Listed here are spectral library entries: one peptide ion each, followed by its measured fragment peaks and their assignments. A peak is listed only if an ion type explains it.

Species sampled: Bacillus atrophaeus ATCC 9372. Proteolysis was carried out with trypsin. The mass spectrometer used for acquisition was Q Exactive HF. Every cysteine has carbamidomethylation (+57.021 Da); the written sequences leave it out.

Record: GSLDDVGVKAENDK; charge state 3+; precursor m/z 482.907
117.066 30 a2
127.050 4 b2-H2O
129.102 42 y1-H2O
130.086 9 y1-NH3
145.060 31 b2
147.112 22 y1
173.128 34 SL-CO internal
183.113 6 SL-H2O internal
201.123 12 SL internal
228.171 4 VK internal
229.118 8 LD internal
231.061 10 DD internal
240.133 11 b3-H2O
262.139 7 y2
330.127 5 DDV internal
344.143 22 LDD internal
352.680 8 y6^2
359.154 4 y3-NH3
376.182 10 y3
387.150 15 DDVG internal
430.726 24 y8^2
476.903 9 precursor-H2O^3
480.261 56 y9^2
505.225 9 y4
537.773 34 y10^2
558.251 4 y5-H2O
576.262 35 y5
586.282 5 y11-H2O^2
586.778 8 y11-NH3^2
595.287 100 y11^2
651.828 45 y12^2
686.348 6 y6-H2O
704.358 32 y6
803.423 10 y7
842.433 6 y8-H2O
843.411 6 y8-NH3
860.446 45 y8
959.513 6 y9
1074.536 5 y10
Reliability: 99%

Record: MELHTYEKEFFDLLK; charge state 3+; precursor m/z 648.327
136.076 38 Y immonium
147.113 92 y1
223.155 18 LH-CO internal
233.095 92 a2
239.114 23 HT internal
251.149 56 LH internal
260.197 48 y2
261.090 100 b2
352.197 18 LHT internal
373.281 46 y3
374.175 14 b3
376.186 18 FDL internal
380.192 18 ELH internal
410.170 23 FFD internal
483.238 21 a4
488.306 32 y4
511.233 27 b4
531.220 14 HTYE internal
572.263 15 b9-H2O^2
581.264 16 b9^2
594.271 15 b5-H2O
612.282 27 b5
635.379 55 y5
716.874 33 y11^2
757.335 20 b6-H2O
776.397 37 y12-H2O^2
782.445 84 y6
785.395 45 y12^2
832.932 14 y13-H2O^2
833.424 14 y13-NH3^2
841.951 29 y13^2
893.466 19 y7-H2O
897.447 16 y14-H2O^2
904.383 51 b7
906.460 33 y14^2
911.484 70 y7
1039.584 29 y8
1168.615 15 y9
1331.674 20 y10
1432.735 31 y11
Reliability: 99%